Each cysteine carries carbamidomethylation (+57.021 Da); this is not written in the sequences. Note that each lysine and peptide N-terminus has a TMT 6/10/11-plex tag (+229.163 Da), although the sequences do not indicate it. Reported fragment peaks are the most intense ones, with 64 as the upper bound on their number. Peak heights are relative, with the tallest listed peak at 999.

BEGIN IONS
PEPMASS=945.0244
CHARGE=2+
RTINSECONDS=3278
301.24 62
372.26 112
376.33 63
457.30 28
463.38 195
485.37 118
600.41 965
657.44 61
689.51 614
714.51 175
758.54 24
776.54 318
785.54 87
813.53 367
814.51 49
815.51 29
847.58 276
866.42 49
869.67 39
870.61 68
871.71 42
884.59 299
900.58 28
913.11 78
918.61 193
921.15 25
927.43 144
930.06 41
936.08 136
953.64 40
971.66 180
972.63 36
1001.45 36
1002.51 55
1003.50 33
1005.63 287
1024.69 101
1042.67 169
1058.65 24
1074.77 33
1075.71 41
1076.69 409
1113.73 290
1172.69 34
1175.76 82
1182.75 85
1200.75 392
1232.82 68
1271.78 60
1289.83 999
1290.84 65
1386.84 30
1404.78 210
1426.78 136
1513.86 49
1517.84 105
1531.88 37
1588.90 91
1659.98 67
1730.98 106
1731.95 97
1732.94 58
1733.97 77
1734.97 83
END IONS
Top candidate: AALDGGVASAASPESK
Est. probability: 0.99
PTMs: only the fixed ones; Elemental formula: C75[13C]8H139N19[15N]2O28; Theoretical neutral mass: 1888.0308 Da; Mass error: +1.8 ppm; Share of listed intensity explained: 87%; Bonds covered: 14 of 15; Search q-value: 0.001; Source protein: Beta/gamma crystallin domain-containing protein 1 (CRYBG1, Q9Y4K1); Position in protein: 472-487; Taxon: Homo sapiens
Ion assignments:
301.24: b1
372.26: b2
376.33: y1
457.30: a3
463.38: y2
485.37: b3
600.41: b4
657.44: b5
689.51: y4
714.51: b6
758.54: y5-H2O
776.54: y5
785.54: a7
813.53: b7
814.51: b7+i
847.58: y6
884.59: b8
900.58: y7-H2O
918.61: y7
936.08: parent-H2O²⁺
953.64: b9-H2O
971.66: b9
972.63: b9+i
1005.63: y8
1024.69: b10-H2O
1042.67: b10
1058.65: y9-H2O
1076.69: y9
1113.73: b11
1172.69: a12
1175.76: y10
1182.75: b12-H2O
1200.75: b12
1232.82: y11
1271.78: y12-H2O
1289.83: y12
1290.84: y12+i
1386.84: y13-H2O
1404.78: y13
1426.78: b14
1513.86: b15
1517.84: y14
1588.90: y15

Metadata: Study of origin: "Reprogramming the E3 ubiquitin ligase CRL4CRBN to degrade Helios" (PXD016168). Species of origin: Homo sapiens. Experimental condition: run type: fraction series; strain: Jurkat; material: cells; health: T-cell acute lymphoblastic leukemia cell line; time: 4 hours; tmt channels: vehicle (DMSO) x3, ALV1 1 µM, ALV2 1 µM; fraction: 11. Proteins were cut into peptides with trypsin. Fragmentation by CID; spectra measured on Orbitrap Fusion Lumos. Fragment tolerance: 0.5 m/z.